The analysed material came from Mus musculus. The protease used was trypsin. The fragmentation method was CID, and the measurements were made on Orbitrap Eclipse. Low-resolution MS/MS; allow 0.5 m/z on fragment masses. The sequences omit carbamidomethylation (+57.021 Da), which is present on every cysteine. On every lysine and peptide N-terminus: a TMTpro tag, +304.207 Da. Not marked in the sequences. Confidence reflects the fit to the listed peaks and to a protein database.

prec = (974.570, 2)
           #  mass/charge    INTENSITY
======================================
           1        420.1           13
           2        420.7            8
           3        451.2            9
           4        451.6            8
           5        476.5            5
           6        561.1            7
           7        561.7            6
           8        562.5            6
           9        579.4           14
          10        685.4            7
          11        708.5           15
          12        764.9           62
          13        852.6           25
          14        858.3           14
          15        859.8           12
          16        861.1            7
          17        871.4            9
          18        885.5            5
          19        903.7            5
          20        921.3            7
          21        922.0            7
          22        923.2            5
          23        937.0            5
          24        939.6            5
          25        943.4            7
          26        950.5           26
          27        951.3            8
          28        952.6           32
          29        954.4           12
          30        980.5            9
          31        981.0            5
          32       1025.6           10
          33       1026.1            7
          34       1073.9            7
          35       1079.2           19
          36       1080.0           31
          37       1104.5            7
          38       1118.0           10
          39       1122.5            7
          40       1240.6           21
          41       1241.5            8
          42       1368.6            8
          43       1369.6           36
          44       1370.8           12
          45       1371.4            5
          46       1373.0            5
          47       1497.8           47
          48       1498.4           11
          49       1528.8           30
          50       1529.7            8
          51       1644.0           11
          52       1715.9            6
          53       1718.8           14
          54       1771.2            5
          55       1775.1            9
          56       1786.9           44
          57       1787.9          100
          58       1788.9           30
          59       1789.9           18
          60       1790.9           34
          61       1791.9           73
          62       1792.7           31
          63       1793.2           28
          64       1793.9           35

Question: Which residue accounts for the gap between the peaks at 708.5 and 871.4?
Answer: Difference 162.9, in line with tyrosine (Y) (residue mass 163.1).

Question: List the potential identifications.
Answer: DKQPYEQK 99%

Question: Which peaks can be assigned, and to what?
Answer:
ion	m/z
b1	420.1
y1	451.2
y2-NH3	562.5
y2	579.4
b6(2+)	685.4
y3	708.5
y7(2+)	764.9
b2	852.6
y4	871.4
y5-H2O	950.5
y5-H2O 13C	951.3
a3	952.6
b3	980.5
b5	1240.6
b5 13C	1241.5
b6	1369.6
b6 13C	1370.8
b7	1497.8
y7	1528.8
y7 13C	1529.7

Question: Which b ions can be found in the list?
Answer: b1, b2, b3, b5, b6 and b7.

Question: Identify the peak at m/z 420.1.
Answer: m/z 420.1, ion b1, the first residue (D), charge 1+.

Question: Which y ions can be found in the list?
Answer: y1, y2, y3, y4 and y7.

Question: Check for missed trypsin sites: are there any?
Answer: 1 (after K2).